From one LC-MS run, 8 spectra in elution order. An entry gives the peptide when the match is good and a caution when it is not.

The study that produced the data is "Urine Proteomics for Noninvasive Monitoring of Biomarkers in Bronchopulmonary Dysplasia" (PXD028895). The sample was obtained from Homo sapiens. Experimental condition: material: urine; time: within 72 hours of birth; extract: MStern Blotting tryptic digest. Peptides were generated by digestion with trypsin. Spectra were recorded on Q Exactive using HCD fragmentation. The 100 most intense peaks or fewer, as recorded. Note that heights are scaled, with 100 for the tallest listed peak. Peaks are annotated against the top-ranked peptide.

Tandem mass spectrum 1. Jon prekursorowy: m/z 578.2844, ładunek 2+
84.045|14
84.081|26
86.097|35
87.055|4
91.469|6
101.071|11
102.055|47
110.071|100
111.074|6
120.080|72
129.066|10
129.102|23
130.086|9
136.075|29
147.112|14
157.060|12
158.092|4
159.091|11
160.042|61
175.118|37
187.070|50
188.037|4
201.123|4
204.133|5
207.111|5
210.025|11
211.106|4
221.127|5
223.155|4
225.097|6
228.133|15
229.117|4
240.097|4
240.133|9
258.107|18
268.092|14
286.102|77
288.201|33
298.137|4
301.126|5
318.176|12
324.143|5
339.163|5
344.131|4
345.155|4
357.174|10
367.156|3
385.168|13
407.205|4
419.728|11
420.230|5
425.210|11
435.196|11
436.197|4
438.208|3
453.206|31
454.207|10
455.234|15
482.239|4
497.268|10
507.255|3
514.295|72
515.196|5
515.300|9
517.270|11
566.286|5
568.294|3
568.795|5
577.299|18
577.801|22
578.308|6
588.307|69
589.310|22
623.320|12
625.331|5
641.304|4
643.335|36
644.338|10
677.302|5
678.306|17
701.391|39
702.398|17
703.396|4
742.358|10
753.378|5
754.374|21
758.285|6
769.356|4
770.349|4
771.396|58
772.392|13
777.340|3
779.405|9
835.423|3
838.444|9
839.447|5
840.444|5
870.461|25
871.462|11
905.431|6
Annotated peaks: 175.118 = y1 +R | 288.201 = y2 +L | 514.295 = y4 +PE | 643.335 = y5 +E | 771.396 = y6 +Q | 870.461 = y7 +V | 157.060 = b2 +[Formyl]-AG | 286.102 = b3 +E | 385.168 = b4 +V | 158.092 = y1-17 | 497.268 = y4-17 | 625.331 = y5-18 | 753.378 = y6-18 | 754.374 = y6-17 | 268.092 = b3-18 | 367.156 = b4-18 | 129.066 = a2 | 258.107 = a3 | 357.174 = a4 | 84.045 = immonium E-18 | 86.097 = immonium L/I | 101.071 = immonium Q | 102.055 = immonium E | 515.300 = y4+i | 644.338 = y5+i | 772.392 = y6+i | 871.462 = y7+i
ID: [Formyl]-AGEVQEPELR
Posterior probability: 80%

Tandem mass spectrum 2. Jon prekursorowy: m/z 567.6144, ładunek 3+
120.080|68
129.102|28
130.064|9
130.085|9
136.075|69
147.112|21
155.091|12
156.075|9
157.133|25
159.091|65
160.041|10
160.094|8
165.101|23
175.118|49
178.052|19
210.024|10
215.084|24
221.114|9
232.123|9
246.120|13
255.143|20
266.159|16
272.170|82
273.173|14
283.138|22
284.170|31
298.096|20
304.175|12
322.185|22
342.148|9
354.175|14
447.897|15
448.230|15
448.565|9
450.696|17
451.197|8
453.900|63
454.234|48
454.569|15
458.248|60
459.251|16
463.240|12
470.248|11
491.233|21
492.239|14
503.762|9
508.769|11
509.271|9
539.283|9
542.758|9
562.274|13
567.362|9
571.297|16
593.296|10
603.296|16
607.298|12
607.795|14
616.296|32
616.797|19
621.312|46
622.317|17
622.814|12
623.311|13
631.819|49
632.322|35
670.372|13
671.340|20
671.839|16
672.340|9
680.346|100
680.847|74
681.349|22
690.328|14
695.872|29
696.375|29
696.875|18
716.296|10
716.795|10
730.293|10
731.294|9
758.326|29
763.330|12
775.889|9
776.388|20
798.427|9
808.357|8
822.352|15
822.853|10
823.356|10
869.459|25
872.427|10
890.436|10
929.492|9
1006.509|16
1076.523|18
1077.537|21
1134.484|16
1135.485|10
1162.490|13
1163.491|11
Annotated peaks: 147.112 = y1 +K | 284.170 = y2 +H | 470.248 = y3 +W | 571.297 = y4 +T | 670.372 = y5 +V | 798.427 = y6 +Q | 869.459 = y7 +A | 1006.509 = y8 +H | 503.762 = y8^2 | 539.283 = y9^2 +A | 631.819 = y11^2 +GQ | 680.346 = y12^2 +P | 453.900 = y12^3 | 342.148 = b3 +C[Pyro-carbamidomethyl]VV | 616.296 = b12^2 | 129.102 = y1-18 | 130.085 = y1-17 | 266.159 = y2-18 | 623.311 = y11-17^2 | 671.340 = y12-18^2 | 607.298 = b12-18^2 | 215.084 = a2 | 283.138 = internal PGQ | 354.175 = internal PGQA | 491.233 = internal PGQAH | 562.274 = internal PGQAHA | 159.091 = immonium W | 160.094 = immonium W+i | 454.234 = y12^3+i | 454.569 = y12^3+2i | 492.239 = internal PGQAH+i | 607.795 = b12-18^2+i | 616.797 = b12^2+i | 632.322 = y11^2+i | 671.839 = y12-18^2+i | 672.340 = y12-18^2+2i | 680.847 = y12^2+i | 681.349 = y12^2+2i
ID: C[Pyro-carbamidomethyl]VVPGQAHAQVTWHK
Posterior probability: 75%

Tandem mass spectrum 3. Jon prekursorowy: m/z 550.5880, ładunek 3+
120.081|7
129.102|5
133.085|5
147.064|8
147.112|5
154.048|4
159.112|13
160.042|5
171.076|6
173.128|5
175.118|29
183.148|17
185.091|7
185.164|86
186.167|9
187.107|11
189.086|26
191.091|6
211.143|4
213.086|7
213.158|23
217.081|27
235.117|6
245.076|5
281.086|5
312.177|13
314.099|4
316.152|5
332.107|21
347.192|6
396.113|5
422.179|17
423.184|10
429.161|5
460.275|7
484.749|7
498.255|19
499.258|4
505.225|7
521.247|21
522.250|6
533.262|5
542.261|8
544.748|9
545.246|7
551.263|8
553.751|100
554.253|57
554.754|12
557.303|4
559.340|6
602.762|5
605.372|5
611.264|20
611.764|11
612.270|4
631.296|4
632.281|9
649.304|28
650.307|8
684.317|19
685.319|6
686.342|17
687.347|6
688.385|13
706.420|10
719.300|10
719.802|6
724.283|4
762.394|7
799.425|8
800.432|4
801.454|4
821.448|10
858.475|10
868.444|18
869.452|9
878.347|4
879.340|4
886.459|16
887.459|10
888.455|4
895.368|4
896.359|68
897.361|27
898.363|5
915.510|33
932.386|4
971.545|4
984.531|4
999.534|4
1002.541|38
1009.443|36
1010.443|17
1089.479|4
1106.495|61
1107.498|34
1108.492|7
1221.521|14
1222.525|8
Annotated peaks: 175.118 = y1 +R | 312.177 = y2 +H | 498.255 = y3 +W | 684.317 = y5 +GE | 896.359 = y7 +N[Ammonia-loss]D | 1009.443 = y8 +I | 505.225 = y8^2 | 1106.495 = y9 +P | 553.751 = y9^2 | 1221.521 = y10 +D | 611.264 = y10^2 | 719.300 = y12^2 +SE | 213.158 = b2 +LV | 878.347 = y7-18 | 879.340 = y7-17 | 1089.479 = y9-17 | 544.748 = y9-18^2 | 185.164 = a2 | 159.112 = internal VS-28 | 183.148 = internal PI-28 | 185.091 = internal DP-28 | 187.107 = internal VS | 189.086 = internal SE-28 | 211.143 = internal PI | 213.086 = internal DP | 217.081 = internal SE | 245.076 = internal ED | 314.099 = internal SED-18 | 332.107 = internal SED | 423.184 = internal DPIN[Ammonia-loss] | 429.161 = internal SEDP | 186.167 = a2+i | 499.258 = y3+i | 545.246 = y9-18^2+i | 554.253 = y9^2+i | 554.754 = y9^2+2i | 611.764 = y10^2+i | 612.270 = y10^2+2i | 685.319 = y5+i | 719.802 = y12^2+i | 897.361 = y7+i | 898.363 = y7+2i | 1010.443 = y8+i | 1107.498 = y9+i | 1108.492 = y9+2i | 1222.525 = y10+i
ID: LVSEDPIN[Ammonia-loss]DGEWHR
Posterior probability: 75%

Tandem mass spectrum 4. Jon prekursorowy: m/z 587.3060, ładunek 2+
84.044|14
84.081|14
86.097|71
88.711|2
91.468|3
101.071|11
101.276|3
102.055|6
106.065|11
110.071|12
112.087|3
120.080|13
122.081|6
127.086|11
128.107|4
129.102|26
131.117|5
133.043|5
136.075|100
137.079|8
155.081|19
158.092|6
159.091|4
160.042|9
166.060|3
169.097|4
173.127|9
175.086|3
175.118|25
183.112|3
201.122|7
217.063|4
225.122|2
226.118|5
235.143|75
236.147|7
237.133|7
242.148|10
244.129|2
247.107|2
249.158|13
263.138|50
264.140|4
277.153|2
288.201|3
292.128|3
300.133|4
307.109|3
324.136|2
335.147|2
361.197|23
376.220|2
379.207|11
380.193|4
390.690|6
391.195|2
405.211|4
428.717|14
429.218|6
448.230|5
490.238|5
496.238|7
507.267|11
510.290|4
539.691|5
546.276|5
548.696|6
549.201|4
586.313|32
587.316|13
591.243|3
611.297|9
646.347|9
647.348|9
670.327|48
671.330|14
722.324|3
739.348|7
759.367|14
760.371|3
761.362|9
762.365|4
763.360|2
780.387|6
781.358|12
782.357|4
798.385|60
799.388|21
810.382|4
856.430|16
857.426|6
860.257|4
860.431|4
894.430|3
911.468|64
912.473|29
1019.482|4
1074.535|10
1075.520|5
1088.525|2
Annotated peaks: 175.118 = y1 +R | 379.207 = y3 +GF | 507.267 = y4 +Q | 670.327 = y5 +Y | 798.385 = y6 +Q | 911.468 = y7 +I | 1074.535 = y8 +Y | 263.138 = b2 +VY | 376.220 = b3 +I | 158.092 = y1-17 | 361.197 = y3-18 | 490.238 = y4-17 | 781.358 = y6-17 | 235.143 = a2 | 242.148 = internal IQ | 249.158 = internal YI-28 | 277.153 = internal YI | 292.128 = internal QY | 405.211 = internal YIQ | 84.044 = immonium Q-17 | 86.097 = immonium L/I | 101.071 = immonium Q | 112.087 = immonium R-17 | 120.080 = immonium F | 136.075 = immonium Y | 137.079 = immonium Y+i | 236.147 = a2+i | 264.140 = b2+i | 671.330 = y5+i | 782.357 = y6-17+i | 799.388 = y6+i | 912.473 = y7+i
ID: VYIQYQGFR
Posterior probability: 99%
Backbone bonds with an ion: 7 of 8
Taxon: Homo sapiens
Residues whose order the peaks leave open: G7-F8

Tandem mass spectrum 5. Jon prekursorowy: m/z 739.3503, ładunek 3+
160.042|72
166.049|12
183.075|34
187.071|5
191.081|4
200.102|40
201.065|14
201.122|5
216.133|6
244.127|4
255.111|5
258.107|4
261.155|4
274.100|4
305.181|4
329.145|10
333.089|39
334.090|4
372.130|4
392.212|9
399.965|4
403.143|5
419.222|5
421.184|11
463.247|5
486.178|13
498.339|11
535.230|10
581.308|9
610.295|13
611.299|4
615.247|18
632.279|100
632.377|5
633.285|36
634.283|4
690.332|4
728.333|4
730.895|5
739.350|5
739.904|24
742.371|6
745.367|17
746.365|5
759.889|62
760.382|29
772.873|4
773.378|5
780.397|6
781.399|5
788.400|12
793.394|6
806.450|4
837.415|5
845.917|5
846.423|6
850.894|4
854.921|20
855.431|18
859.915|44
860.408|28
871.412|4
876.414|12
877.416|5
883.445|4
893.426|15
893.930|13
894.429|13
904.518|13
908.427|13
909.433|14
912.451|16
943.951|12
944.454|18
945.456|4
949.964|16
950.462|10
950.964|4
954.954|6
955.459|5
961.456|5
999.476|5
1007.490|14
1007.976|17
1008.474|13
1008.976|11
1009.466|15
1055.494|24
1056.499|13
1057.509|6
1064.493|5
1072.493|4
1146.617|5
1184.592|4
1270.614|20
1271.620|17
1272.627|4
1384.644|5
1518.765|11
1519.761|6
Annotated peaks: 261.155 = y2 +NK | 421.184 = y3 +C[Carbamidomethyl] | 535.230 = y4 +N | 632.279 = y5 +P | 745.367 = y6 +L | 908.427 = y7 +Y | 1055.494 = y8 +F | 1270.614 = y10 +SK | 893.426 = y15^2 | 943.951 = y16^2 +T | 1072.493 = y18^2 +QE | 200.102 = b2 +AQ | 329.145 = b3 +E | 244.127 = y2-17 | 615.247 = y5-17 | 728.333 = y6-17 | 999.476 = y17-18^2 | 183.075 = b2-17 | 274.100 = internal SGE | 372.130 = internal PNC[Carbamidomethyl] | 403.143 = internal SGEE | 486.178 = internal PNC[Carbamidomethyl]N | 633.285 = y5+i | 634.283 = y5+2i | 746.365 = y6+i | 893.930 = y15^2+i | 894.429 = y15^2+2i | 909.433 = y7+i | 944.454 = y16^2+i | 1056.499 = y8+i | 1057.509 = y8+2i | 1271.620 = y10+i | 1272.627 = y10+2i
ID: AQETSGEEISKFYLPNC[Carbamidomethyl]NK picked at isotope +1
Posterior probability: 99%
Backbone bonds with an ion: 12 of 18
Taxon: Homo sapiens
Residues whose order the peaks leave open: S5-I9, S10-K11, N18-K19

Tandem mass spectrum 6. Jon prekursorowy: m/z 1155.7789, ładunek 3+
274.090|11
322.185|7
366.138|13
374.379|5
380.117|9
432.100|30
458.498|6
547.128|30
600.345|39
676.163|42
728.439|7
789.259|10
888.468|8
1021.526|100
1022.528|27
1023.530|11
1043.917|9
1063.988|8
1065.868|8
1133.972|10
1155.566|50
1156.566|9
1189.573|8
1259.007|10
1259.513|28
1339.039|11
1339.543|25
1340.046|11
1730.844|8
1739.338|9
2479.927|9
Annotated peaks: 600.345 = y5 | 728.439 = y6 +K | 888.468 = y7 +C[Carbamidomethyl] | 1133.972 = y18^2 | 1259.007 = y20^2 +SY | 1339.039 = y21^2 +C[Carbamidomethyl] | 432.100 = b3 +C[Carbamidomethyl]Q[Ammonia-loss]C[Carbamidomethyl] | 547.128 = b4 +D | 676.163 = b5 +E | 789.259 = b6 +L | 1043.917 = y17-17^2 | 1259.513 = y20^2+i | 1339.543 = y21^2+i | 1340.046 = y21^2+2i
ID: C[Carbamidomethyl]Q[Ammonia-loss]C[Carbamidomethyl]DELC[Carbamidomethyl]SYYQSC[Carbamidomethyl]C[Carbamidomethyl]TDYTAEC[Carbamidomethyl]KPQVTR
Posterior probability: 40%

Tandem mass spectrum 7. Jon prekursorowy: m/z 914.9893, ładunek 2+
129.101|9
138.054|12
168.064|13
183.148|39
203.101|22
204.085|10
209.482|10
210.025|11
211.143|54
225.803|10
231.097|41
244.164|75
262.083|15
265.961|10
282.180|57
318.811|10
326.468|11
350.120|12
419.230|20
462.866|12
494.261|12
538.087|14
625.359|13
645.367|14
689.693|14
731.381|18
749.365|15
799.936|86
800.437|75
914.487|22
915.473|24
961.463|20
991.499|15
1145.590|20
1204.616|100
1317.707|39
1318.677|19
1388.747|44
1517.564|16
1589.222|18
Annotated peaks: 244.164 = y2 +PK | 645.367 = y5 +C[Carbamidomethyl]KL | 1204.616 = y10 | 1317.707 = y11 +L | 1388.747 = y12 +A | 799.936 = y14^2 +PL | 231.097 = b2 +TE | 625.359 = b6 | 129.101 = y1-18 | 494.261 = b5-18 | 203.101 = a2 | 183.148 = internal PL-28 | 211.143 = internal PL | 282.180 = internal PLA | 800.437 = y14^2+i
ID: TEPLALTETDIC[Carbamidomethyl]KLPK
Posterior probability: 90%
Backbone bonds with an ion: 6 of 15
Taxon: Homo sapiens
Residues whose order the peaks leave open: T1-E2, P3-L4, T7-I11, C12-L14, P15-K16

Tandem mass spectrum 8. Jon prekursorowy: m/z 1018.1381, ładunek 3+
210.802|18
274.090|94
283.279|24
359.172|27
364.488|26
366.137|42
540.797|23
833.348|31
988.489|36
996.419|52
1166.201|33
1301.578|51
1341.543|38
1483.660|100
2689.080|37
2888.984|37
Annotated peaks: 833.348 = y6 | 996.419 = y7 +Y | 1483.660 = y12 | 359.172 = b3 +C[Carbamidomethyl]VV | 1301.578 = b11
ID: C[Carbamidomethyl]VVMYHQPTANPGLGGPYLYQWNDDR picked at isotope +1
Posterior probability: 60%